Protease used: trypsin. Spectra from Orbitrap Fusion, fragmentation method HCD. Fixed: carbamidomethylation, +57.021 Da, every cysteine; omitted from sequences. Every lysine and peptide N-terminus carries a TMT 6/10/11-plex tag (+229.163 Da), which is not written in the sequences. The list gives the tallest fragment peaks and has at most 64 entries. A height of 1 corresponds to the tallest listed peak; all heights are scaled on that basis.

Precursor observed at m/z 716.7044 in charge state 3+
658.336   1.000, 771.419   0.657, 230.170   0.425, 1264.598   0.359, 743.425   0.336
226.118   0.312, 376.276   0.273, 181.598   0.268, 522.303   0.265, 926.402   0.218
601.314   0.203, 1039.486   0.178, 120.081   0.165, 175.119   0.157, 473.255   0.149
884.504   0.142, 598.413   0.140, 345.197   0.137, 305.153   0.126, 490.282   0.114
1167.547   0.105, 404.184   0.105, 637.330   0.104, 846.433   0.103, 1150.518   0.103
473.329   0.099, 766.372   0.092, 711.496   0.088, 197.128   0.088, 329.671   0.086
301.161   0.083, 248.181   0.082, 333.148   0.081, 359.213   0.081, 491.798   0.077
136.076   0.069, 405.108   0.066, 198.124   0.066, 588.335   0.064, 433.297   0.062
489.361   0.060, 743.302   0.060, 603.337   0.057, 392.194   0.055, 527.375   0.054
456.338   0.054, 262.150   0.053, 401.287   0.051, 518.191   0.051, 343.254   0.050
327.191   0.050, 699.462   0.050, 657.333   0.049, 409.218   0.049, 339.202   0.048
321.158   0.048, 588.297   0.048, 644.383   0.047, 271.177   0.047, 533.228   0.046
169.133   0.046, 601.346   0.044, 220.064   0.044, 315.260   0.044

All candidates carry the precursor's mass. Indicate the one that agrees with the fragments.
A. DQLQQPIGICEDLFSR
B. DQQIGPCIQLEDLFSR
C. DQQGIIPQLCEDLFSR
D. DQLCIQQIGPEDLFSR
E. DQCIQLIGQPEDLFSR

DQQGIIPQLCEDLFSR, candidate C. Series b and y, matched ions: 10 for A, 10 for B, 16 for C, 8 for D and 8 for E.

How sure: 99%
Ion assignments: y(1)+ (175.119) | y(2)+ (262.150) | y(3)+ (409.218) | y(4)+ (522.303) | y(5)+ (637.330) | y(6)+ (766.372) | y(7)+ (926.402) | y(8)+ (1039.486) | y(9)+ (1167.547) | y(10)+ (1264.598) | b(1)+ (345.197) | b(2)+ (473.255) | b(3)+ (601.314) | b(4)+ (658.336) | b(5)+ (771.419) | b(6)+ (884.504) | y(3)-NH3+ (392.194) | y(9)-NH3+ (1150.518) | a(5)+ (743.425) | internal-PQ-CO (198.124) | internal-PQ (226.118) | internal-IPQ (339.202) | internal-CED (405.108) | internal-LCED (518.191) | internal-PQLCED (743.302) | imm(F) (120.081) | tag ion (230.170)
Looks chimeric with: LLAALM(ox)DDDVGSGEDLLR (3+), giving y(3)+ (401.287) | b(2)+ (456.338) | b(3)+ (527.375) | b(4)+ (598.413) | b(5)+ (711.496) | y(8)+ (846.433)